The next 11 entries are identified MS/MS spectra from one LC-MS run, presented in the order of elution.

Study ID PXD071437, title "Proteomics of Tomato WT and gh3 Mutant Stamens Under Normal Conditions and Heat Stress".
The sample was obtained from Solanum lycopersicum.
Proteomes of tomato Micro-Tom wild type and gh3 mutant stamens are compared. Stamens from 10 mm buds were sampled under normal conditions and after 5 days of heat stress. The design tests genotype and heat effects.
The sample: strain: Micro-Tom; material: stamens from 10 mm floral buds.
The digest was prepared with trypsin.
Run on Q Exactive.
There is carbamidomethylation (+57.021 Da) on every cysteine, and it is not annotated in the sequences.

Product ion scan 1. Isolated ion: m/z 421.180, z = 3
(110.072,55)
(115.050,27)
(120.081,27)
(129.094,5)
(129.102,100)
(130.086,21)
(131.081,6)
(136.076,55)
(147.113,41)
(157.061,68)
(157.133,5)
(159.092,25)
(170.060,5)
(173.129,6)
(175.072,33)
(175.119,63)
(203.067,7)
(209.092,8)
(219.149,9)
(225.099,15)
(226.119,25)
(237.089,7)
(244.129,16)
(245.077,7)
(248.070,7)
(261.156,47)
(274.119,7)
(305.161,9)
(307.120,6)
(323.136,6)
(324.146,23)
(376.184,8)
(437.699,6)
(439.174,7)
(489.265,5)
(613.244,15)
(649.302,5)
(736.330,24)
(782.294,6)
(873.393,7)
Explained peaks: 147.113 y1 +K, 261.156 y2 +N, 131.081 y2++, 376.184 y3 +D, 489.265 y4 +L, 649.302 y5 +C, 736.330 y6 +S, 873.393 y7 +H, 203.067 b2 +SD, 613.244 b5 +WHS, 307.120 b5++, 129.102 y1-H2O, 130.086 y1-NH3, 244.129 y2-NH3, 175.072 a2, 439.174 internal DWH, 110.072 imm. H, 159.092 imm. W
Assignment: SDWHSCLDNK, confident

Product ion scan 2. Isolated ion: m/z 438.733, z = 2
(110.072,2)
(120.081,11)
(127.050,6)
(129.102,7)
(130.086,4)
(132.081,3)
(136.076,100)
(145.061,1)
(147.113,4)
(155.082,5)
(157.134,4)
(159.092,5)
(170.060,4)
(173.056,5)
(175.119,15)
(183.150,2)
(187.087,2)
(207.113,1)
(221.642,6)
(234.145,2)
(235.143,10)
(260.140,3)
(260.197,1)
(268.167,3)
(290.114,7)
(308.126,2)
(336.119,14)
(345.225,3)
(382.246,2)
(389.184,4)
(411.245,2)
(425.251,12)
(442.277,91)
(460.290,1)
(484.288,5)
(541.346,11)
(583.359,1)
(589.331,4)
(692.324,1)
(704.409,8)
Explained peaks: 175.119 y1 +R, 345.225 y3 +GL, 442.277 y4 +P, 221.642 y4++, 541.346 y5 +V, 704.409 y6 +Y, 173.056 b2 +GD, 336.119 b3 +Y, 425.251 y4-NH3, 145.061 a2, 308.126 a3, 155.082 internal PG, 268.167 internal PGL, 136.076 imm. Y
Assignment: GDYVPGLR, confident

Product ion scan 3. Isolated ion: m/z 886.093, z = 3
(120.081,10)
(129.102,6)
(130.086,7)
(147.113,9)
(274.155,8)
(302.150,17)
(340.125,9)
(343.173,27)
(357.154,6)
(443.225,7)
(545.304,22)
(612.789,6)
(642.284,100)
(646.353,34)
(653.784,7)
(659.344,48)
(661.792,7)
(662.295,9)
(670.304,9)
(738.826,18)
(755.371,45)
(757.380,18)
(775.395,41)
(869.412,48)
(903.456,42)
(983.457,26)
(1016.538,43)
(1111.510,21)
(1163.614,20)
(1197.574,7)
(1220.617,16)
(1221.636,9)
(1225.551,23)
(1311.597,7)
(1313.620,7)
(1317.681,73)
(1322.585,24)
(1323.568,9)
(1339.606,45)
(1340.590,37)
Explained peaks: 147.113 y1 +K, 545.304 y5, 646.353 y6 +T, 775.395 y7 +E, 903.456 y8 +Q, 1016.538 y9 +L, 1163.614 y10 +F, 1220.617 y11 +G, 1317.681 y12 +P, 659.344 y12++, 343.173 b3 +RDA, 642.284 b6 +PSD, 755.371 b7 +I, 869.412 b8 +N, 983.457 b9 +N, 1111.510 b10 +Q, 1225.551 b11 +N, 1339.606 b12 +N, 670.304 b12++, 129.102 y1-H2O, 130.086 y1-NH3, 757.380 y7-H2O, 443.225 y8-H2O++, 661.792 b12-NH3++, 738.826 b14-NH3++, 1311.597 a12, 302.150 internal PGF, 357.154 internal NNQ, 120.081 imm. F, 662.295 b12-NH3++ 13C
Assignment: RDAPSDINNQNNPGFLQETGNQVK, confident

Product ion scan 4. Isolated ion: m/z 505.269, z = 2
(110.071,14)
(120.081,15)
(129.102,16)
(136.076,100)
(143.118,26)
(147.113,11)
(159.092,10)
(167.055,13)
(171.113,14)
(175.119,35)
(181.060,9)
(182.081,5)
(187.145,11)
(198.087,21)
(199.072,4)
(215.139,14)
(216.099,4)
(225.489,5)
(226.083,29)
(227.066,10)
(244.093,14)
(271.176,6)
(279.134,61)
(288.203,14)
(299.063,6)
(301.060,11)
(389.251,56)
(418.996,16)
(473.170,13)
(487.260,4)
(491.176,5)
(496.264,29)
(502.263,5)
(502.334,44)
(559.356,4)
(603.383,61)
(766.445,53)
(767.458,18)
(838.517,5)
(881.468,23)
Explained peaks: 175.119 y1 +R, 288.203 y2 +I, 389.251 y3 +T, 502.334 y4 +L, 603.383 y5 +T, 766.445 y6 +Y, 881.468 y7 +D, 244.093 b2 +QD, 271.176 y2-NH3, 226.083 b2-H2O, 227.066 b2-NH3, 491.176 b4-NH3, 216.099 a2, 496.264 precursor-H2O++, 187.145 internal TL-CO, 215.139 internal TL, 136.076 imm. Y
Assignment: QDYTLTIR, confident

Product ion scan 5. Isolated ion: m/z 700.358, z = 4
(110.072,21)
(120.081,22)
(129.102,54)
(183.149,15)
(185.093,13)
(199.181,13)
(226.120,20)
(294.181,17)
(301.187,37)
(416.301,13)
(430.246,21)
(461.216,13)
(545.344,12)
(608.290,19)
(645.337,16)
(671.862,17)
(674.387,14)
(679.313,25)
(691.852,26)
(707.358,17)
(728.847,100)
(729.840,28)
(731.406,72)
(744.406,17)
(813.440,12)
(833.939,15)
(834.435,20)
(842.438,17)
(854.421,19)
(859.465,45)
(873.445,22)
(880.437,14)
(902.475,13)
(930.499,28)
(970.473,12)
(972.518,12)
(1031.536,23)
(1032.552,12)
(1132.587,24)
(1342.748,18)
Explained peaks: 416.301 y3 +LRK, 545.344 y4 +E, 674.387 y5 +E, 731.406 y6 +G, 859.465 y7 +Q, 930.499 y8 +A, 1031.536 y9 +T, 1132.587 y10 +T, 1342.748 y12 +PI, 671.862 y12++, 902.475 y17++, 880.437 b7, 679.313 b12++, 728.847 b13++ +V, 970.473 b18++, 129.102 y1-H2O, 842.438 y7-NH3, 226.120 internal PGA, 110.072 imm. H, 120.081 imm. F
Assignment: DDKQFFVDHPGAVPITTAQGEELRK, confident

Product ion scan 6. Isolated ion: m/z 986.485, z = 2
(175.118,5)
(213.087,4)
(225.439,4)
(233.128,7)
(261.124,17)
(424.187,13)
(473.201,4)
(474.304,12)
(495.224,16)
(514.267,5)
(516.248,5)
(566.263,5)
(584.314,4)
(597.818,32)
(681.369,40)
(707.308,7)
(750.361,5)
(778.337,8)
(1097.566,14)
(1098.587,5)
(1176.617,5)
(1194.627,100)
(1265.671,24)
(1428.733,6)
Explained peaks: 175.118 y1 +R, 584.314 y6, 681.369 y7 +P, 1097.566 y11, 1194.627 y12 +P, 597.818 y12++, 1265.671 y13 +A, 1428.733 y14 +Y, 707.308 b6, 778.337 b7 +A, 1176.617 y12-H2O, 213.087 internal PD, 233.128 internal PY-CO, 261.124 internal PY, 424.187 internal PYY, 473.201 internal PDPY, 495.224 internal PYYA, 514.267 internal PPYGV
Assignment: APDPYYAPPYGVPPPAGSR, probable

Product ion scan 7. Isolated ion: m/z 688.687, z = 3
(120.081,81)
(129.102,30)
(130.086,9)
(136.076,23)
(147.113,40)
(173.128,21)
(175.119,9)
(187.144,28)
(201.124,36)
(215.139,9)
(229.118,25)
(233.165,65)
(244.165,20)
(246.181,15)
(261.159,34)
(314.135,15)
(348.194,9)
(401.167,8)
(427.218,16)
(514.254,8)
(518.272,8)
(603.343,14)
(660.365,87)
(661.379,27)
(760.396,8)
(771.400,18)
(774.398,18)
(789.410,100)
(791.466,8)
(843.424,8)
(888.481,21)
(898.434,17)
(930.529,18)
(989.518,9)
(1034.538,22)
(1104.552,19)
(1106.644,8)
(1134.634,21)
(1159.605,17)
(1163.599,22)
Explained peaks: 147.113 y1 +K, 246.181 y2 +V, 173.128 y3++ +V, 603.343 y6 +GNS, 660.365 y7 +G, 789.410 y8 +E, 888.481 y9 +V, 989.518 y10 +T, 1104.552 y11 +D, 261.159 b2 +FL, 348.194 b3 +S, 774.398 b7, 129.102 y1-H2O, 130.086 y1-NH3, 771.400 y8-H2O, 843.424 b8-H2O, 233.165 a2, 201.124 internal LS, 229.118 internal VE, 314.135 internal PSE, 401.167 internal SPSE, 427.218 internal PSEI, 120.081 imm. F
Assignment: FLSPSEISVDTVEGGNSVVK, confident

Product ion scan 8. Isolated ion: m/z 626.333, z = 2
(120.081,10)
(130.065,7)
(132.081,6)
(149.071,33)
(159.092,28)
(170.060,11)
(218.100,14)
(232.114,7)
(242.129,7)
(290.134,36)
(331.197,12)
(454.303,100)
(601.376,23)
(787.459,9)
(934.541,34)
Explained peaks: 454.303 y4, 601.376 y5 +F, 787.459 y7 +SV, 934.541 y8 +F, 290.134 a2, 120.081 imm. F, 159.092 imm. W
Assignment: WMFSVFPPLK, probable

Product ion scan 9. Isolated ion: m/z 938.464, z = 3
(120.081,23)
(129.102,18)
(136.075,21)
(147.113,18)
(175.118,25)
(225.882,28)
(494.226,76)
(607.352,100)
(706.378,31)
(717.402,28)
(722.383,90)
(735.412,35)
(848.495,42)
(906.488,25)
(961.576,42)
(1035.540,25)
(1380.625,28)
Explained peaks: 147.113 y1 +K, 494.226 y4 +SME, 706.378 y6 +VL, 906.488 y8 +SL, 1035.540 y9 +E, 735.412 b7, 848.495 b8 +L, 961.576 b9 +L, 129.102 y1-H2O, 717.402 b7-H2O
Assignment: HLGNILSLLAESGEGDGDESLVLSMEK, probable

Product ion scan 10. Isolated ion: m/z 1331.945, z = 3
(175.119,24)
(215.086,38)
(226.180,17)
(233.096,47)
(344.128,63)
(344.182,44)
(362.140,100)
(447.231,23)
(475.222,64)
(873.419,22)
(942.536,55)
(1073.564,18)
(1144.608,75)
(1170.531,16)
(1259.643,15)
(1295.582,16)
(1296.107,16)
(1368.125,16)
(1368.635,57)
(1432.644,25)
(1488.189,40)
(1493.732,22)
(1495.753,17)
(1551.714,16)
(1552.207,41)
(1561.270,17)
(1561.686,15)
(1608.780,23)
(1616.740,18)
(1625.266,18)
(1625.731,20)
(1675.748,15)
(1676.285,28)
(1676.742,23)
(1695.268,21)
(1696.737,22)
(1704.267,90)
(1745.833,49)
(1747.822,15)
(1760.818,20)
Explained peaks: 175.119 y1 +R, 942.536 y8, 1073.564 y9 +M, 1144.608 y10 +A, 1259.643 y11 +D, 1493.732 y13 +SF, 1608.780 y14 +D, 1745.833 y15 +H, 873.419 y15++, 233.096 b2 +MT, 362.140 b3 +E, 475.222 b4 +L, 1675.748 b29++, 1551.714 y26-NH3++, 1695.268 y29-NH3++, 215.086 b2-H2O, 344.128 b3-H2O, 447.231 a4, 344.182 internal TEL, 1552.207 y26-NH3++ 13C
Assignment: MTELLGTEQQEFFTSYDEVHDSFDAMGLQENLLR, probable

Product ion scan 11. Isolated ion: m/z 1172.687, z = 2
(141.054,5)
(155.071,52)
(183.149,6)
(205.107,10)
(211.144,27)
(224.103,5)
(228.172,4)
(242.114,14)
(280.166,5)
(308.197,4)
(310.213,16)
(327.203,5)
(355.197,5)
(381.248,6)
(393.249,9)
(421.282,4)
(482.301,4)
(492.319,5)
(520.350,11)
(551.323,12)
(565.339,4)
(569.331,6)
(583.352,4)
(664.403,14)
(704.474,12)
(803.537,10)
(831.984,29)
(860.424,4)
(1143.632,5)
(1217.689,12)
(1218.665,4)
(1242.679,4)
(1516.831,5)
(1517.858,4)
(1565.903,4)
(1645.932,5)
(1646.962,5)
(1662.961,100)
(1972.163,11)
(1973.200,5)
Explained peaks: 860.424 y7, 1143.632 y10 +ALV, 1242.679 y11 +V, 1565.903 y14 +PIL, 1662.961 y15 +P, 831.984 y15++, 1972.163 y18 +PLV, 583.352 b6, 1645.932 y15-NH3, 242.114 b3-H2O, 355.197 b4-H2O, 565.339 b6-H2O, 664.403 b7-H2O, 183.149 internal LP-CO, 211.144 internal LP, 308.197 internal PPI, 310.213 internal PLV, 327.203 internal LVN, 421.282 internal PPIL, 520.350 internal PPILV
Assignment: ATSLPLVPPILVALVNNADWIK, probable